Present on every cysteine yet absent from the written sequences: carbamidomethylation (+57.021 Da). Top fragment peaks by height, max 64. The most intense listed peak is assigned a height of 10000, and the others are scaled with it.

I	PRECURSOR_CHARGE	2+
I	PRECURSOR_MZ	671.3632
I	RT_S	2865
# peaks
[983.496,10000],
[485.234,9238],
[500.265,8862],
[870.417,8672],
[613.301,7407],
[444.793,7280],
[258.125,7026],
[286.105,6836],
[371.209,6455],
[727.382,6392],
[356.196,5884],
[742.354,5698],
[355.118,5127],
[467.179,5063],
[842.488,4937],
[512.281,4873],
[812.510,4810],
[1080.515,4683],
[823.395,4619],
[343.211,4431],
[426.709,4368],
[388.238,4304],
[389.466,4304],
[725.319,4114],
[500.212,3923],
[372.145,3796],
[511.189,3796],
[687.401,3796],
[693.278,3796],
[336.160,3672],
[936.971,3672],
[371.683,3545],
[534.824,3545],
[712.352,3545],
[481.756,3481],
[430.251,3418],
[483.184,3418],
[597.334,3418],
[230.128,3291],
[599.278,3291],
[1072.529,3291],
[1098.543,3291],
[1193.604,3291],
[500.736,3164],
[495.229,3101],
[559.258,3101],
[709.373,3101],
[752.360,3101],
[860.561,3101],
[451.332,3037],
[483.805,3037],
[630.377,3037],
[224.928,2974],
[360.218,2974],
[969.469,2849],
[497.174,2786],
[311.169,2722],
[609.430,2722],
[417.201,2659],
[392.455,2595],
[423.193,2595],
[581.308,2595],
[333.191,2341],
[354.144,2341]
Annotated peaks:
258.125,b(2)
371.209,b(3)
742.354,b(6)
870.417,b(7)
983.496,b(8)
725.319,b(6)-NH3
1080.515,b(9)-NH3
1193.604,b(10)-NH3
230.128,a(2)
343.211,a(3)
356.196,internal LQN
485.234,internal LQNE
500.212,internal QNEQ
Match: AWLQNEQLNLL [0.99]
Formula: C61H96N16O18
Calculated mass: 1340.7089 Da
Error: +2.2 ppm
Bonds covered: 5 of 10
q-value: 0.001
Measured neutral mass: 1340.712 Da
Stretches of unproven order: A1-W2, Q4-E6, N9-L11

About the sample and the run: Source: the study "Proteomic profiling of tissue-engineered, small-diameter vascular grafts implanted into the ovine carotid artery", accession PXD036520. Sample origin: Ovis aries. Protease: trypsin. The instrument was timsTOF Pro.